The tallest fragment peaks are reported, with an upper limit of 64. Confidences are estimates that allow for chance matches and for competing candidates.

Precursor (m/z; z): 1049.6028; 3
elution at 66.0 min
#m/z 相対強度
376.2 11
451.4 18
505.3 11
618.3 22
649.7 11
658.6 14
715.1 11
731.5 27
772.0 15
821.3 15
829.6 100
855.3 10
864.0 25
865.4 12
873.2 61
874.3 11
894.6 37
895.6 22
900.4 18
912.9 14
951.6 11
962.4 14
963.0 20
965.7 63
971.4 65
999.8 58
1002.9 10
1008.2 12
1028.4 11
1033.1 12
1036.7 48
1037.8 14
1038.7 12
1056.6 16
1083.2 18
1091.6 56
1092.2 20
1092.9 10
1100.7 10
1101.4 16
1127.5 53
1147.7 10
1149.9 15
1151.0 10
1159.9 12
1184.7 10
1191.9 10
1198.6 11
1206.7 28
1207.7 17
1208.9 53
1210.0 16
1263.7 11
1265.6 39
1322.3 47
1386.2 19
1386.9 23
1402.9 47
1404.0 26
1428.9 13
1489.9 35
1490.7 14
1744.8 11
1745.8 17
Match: (tmt)-TK(tmt)PDTVGSALNDSPVGLAAYILEK(tmt) (high, 99%)
Formula: C133[13C]12H239N30[15N]3O43
Calculated monoisotopic mass: 3145.7843 Da
Intensity explained: 72%
Cleavages seen: 16 of 23
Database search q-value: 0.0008
Source protein: Epoxide hydrolase 1 (EPHX1, P07099)
Position in protein: 305-328
Organism: Homo sapiens
Neutral mass: 3145.787 Da
Order not fixed by the main ion series: T1-D4, T5-V6, G7-A9, P14-V15
Fragment ions: 376.2 = y1; 505.3 = y2; 618.3 = y3; 658.6 = b9 2+; 715.1 = b10 2+; 731.5 = y4; 772.0 = b11 2+; 829.6 = b12 2+; 864.0 = b13-H2O 2+; 873.2 = b13 2+; 894.6 = y5; 895.6 = y5 isotope; 900.4 = b4; 965.7 = y6; 971.4 = b15 2+; 999.8 = b16 2+; 1036.7 = y7; 1037.8 = y7 isotope; 1056.6 = b17 2+; 1091.6 = b18 2+; 1100.7 = b6; 1127.5 = b19 2+; 1149.9 = y8; 1151.0 = y8 isotope; 1206.7 = y9; 1207.7 = y9 isotope; 1208.9 = b20 2+; 1265.6 = b21 2+; 1386.2 = b23 2+; 1402.9 = y11; 1404.0 = y11 isotope; 1428.9 = b10; 1489.9 = y12; 1490.7 = y12 isotope; 1744.8 = b13

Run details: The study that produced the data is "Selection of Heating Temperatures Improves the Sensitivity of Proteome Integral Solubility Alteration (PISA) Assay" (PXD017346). Sample from Homo sapiens. Experimental condition: material: cell line lysate. The protease here was trypsin. Fragment spectra were generated by CID and measured on Orbitrap Fusion. Fragment tolerance: 0.5 m/z.